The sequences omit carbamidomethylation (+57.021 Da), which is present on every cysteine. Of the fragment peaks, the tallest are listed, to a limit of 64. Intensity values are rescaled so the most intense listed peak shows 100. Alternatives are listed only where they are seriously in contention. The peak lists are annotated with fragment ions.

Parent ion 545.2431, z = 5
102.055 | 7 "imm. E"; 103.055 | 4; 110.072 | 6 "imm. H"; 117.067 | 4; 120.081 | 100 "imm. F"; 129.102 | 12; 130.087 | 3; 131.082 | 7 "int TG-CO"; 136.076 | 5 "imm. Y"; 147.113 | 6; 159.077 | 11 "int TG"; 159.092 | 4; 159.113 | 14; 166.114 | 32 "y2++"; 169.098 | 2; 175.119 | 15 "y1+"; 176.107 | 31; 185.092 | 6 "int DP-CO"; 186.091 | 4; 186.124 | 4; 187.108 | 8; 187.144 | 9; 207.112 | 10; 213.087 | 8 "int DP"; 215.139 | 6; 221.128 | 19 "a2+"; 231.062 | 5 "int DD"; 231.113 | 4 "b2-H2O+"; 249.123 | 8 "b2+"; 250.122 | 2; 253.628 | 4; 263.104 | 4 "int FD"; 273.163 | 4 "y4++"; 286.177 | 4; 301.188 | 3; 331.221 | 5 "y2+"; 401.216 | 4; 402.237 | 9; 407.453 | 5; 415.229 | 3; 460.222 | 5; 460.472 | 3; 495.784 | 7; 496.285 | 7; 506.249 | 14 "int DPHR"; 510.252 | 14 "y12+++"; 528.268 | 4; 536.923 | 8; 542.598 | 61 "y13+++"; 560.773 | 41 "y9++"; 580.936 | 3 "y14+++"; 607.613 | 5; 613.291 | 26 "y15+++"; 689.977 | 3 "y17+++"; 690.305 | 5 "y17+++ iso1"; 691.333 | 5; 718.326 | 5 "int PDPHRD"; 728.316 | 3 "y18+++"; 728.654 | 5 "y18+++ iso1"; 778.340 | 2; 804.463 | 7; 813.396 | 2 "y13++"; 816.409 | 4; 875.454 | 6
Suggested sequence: FTGSFDDDPDPHRDPYGEEVDRR
Confidence: very high, 99%
Calculated mass: 2721.1692 Da; Precursor mass error: +3.7 ppm; Intensity explained: 66%; Protein's organism: Homo sapiens; Residues whose order the peaks leave open: F1-T2, G3-F5, H12-D14, P15-E19, V20-D21

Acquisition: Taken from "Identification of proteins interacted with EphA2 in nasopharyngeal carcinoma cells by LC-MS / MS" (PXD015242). Sample species: Homo sapiens. Recorded for this sample: strain: 5-8F nasopharyngeal carcinoma cell line; material: cell lysate; health: nasopharyngeal carcinoma; extract: anti-EphA2 co-immunoprecipitate, SDS-PAGE in-gel tryptic digest. Digestion: trypsin. Instrument and fragmentation method: Q Exactive, HCD.